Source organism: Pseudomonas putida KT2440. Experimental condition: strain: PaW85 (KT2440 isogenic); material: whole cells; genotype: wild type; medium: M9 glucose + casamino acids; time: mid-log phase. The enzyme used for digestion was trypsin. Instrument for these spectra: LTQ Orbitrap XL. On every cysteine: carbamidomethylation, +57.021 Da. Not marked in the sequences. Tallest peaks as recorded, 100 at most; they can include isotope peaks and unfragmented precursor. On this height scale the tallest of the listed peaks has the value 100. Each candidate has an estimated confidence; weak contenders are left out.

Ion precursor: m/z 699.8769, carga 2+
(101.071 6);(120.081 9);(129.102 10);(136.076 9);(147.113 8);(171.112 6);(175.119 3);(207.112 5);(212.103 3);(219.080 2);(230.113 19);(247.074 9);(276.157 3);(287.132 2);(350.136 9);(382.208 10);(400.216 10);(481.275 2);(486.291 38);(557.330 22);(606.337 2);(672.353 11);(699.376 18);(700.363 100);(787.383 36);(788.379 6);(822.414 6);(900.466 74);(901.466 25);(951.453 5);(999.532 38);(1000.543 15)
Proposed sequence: LGTQVLDDAPLEK
Match confidence: 0.99
Molecular formula: C61H103N15O22; Monoisotopic mass: 1397.7402 Da; Cleavages seen: 9 of 12; Source protein: 3-hydroxyisobutyryl-CoA hydrolase (PP_3491, Q88H70); Location: 225-237; Organism: Pseudomonas putida; Observed mass: 1397.739 Da
Fragment matches: y(1) (147.11); y(2) (276.16); y(4) (486.29); y(5) (557.33); y(6) (672.35); y(7) (787.38); y(8) (900.47); y(9) (999.53); b(2) (171.11); b(4) (400.22); y(1)-H2O (129.10); b(4)-H2O (382.21); b(5)-H2O (481.28); internal TQ-H2O (212.10); internal TQ (230.11); internal GTQ (287.13); Imm-Q (101.07); y(7) iso1 (788.38); y(8) iso1 (901.47); y(9) iso1 (1000.54)